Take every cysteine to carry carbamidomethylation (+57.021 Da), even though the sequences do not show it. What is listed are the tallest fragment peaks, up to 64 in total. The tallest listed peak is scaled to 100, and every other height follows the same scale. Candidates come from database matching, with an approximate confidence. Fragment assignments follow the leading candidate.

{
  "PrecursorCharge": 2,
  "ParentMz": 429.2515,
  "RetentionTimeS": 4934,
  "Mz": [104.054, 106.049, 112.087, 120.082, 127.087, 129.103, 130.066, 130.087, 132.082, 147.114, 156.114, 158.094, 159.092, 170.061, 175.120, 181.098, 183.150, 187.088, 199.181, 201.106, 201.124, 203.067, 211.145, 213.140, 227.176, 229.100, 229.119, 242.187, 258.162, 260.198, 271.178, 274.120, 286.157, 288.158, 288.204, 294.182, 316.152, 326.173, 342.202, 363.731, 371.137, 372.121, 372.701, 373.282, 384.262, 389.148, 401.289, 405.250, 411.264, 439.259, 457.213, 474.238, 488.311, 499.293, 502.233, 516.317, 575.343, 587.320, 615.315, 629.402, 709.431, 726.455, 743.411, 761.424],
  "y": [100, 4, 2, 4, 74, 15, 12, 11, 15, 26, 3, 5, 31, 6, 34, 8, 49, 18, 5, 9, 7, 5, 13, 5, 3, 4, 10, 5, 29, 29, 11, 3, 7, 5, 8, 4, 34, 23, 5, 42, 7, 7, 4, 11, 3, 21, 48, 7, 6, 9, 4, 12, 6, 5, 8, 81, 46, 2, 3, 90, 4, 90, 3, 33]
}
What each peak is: 104.054 M immonium; 112.087 R-NH3 immonium; 158.094 y(1)-NH3; 175.120 y(1); 183.150 PL-CO internal; 199.181 II-CO internal; 201.106 a(2); 201.124 LD-CO internal; 211.145 PL internal; 227.176 II internal; 229.100 b(2); 229.119 LD internal; 271.178 y(2)-NH3; 288.204 y(2); 326.173 PLD internal; 342.202 LDI internal; 363.731 y(6)^2; 384.262 y(3)-NH3; 401.289 y(3); 439.259 PLDI internal; 457.213 b(4); 499.293 y(4)-NH3; 516.317 y(4); 629.402 y(5); 709.431 y(6)-NH3; 726.455 y(6)
Best candidate: MPLDIIR, 0.50; MPLDLIR, 0.50
Leucine and isoleucine cannot be told apart here.

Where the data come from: The sample was prepared from Candida albicans. Sample details: material: isolated mitochondria; extract: FASP trypsin digest. Peptides were generated by digestion with trypsin. Note that the data were acquired on LTQ Orbitrap Elite with HCD fragmentation.